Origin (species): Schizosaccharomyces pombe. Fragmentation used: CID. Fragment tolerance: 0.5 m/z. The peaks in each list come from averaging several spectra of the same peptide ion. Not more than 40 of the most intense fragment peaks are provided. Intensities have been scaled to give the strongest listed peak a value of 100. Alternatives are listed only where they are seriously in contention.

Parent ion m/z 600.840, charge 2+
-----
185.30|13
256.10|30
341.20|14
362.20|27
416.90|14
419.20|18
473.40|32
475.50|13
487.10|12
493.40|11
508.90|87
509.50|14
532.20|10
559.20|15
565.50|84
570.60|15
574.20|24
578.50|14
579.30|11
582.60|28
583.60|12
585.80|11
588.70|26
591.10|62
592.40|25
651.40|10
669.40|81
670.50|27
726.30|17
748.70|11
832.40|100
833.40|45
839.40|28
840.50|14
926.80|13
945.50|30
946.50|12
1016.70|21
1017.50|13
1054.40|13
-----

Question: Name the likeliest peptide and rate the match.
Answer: ALALYGHLSQK
Reliability: very strong

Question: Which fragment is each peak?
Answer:
m/z 256.10: b3
m/z 341.20: a4
m/z 362.20: y3
m/z 416.90: y7(2+)
m/z 473.40: y8(2+)
m/z 508.90: y9(2+)
m/z 532.20: b5
m/z 565.50: y10(2+)
m/z 669.40: y6
m/z 670.50: y6 iso1
m/z 726.30: b7
m/z 832.40: y7
m/z 833.40: y7 iso1
m/z 839.40: b8
m/z 840.50: b8 iso1
m/z 945.50: y8
m/z 946.50: y8 iso1
m/z 1054.40: b10

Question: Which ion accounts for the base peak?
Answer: The ion at m/z 832.40 is y7, corresponding to the last 7 residues (YGHLSQK), charge 1+.

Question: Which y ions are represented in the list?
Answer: y3, y6, y7, y8, y9 and y10.

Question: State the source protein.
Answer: Uncharacterized protein C777.12c (SPCC777.12c, O74551), residues 187 to 197.

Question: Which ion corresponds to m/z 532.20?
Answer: m/z 532.20 = b5; the first 5 residues (ALALY), charge 1+.